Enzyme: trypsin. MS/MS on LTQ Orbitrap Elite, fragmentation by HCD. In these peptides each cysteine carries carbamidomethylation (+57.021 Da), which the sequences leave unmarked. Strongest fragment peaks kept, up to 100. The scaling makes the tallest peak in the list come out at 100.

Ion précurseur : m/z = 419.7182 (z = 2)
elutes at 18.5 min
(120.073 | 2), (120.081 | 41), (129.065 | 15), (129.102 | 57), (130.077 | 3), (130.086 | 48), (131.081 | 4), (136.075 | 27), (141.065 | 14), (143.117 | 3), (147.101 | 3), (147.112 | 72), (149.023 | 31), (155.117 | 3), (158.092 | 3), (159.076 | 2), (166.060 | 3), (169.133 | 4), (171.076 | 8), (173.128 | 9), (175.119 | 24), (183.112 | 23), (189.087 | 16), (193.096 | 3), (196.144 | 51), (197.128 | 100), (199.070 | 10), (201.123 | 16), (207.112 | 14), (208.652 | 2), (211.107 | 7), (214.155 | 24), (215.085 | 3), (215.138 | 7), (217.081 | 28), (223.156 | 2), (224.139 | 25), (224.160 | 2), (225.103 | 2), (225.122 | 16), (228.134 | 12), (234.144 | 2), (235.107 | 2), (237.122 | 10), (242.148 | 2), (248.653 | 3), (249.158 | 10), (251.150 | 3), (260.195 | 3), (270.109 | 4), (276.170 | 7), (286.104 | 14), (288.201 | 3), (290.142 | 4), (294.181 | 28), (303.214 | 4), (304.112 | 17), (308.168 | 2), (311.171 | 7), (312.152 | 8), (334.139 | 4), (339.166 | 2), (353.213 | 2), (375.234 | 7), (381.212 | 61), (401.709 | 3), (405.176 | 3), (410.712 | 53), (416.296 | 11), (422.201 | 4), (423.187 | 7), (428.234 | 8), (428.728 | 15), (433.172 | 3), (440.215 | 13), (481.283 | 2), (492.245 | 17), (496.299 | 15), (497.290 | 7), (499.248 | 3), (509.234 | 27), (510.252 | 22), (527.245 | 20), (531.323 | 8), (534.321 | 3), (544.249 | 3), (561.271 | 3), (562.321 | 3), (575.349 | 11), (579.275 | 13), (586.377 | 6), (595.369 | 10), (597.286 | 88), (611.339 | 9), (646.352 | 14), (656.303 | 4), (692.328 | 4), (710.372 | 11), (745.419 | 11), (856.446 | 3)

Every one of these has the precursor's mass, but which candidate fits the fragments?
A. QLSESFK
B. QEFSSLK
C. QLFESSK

QLSESFK, option A. Matched b and y ion counts: 8 for A, 5 for B and 6 for C.

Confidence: 0.99
Annotated peaks: y1 147.112, y2 294.181, y3 381.212, y4 510.252, y5 597.286, y6 710.372, b2 242.148, b6 692.328, y1-H2O 129.102, y1-NH3 130.086, y2-H2O 276.170, y4-H2O 492.245, y5-H2O 579.275, y5-H2O^2+ 290.142, b2-H2O 224.139, b2-NH3 225.122, b3-H2O 311.171, b3-NH3 312.152, b4-H2O 440.215, b5-H2O 527.245, a2 214.155, parent-H2O^2+ 410.712, internal-LS-CO 173.128, internal-LS-H2O 183.112, internal-SE-CO 189.087, internal-SE-H2O 199.070, internal-LS 201.123, internal-SF-CO 207.112, internal-SE 217.081, internal-SF 235.107, internal-SES-H2O 286.104, internal-SES 304.112, imm. F 120.081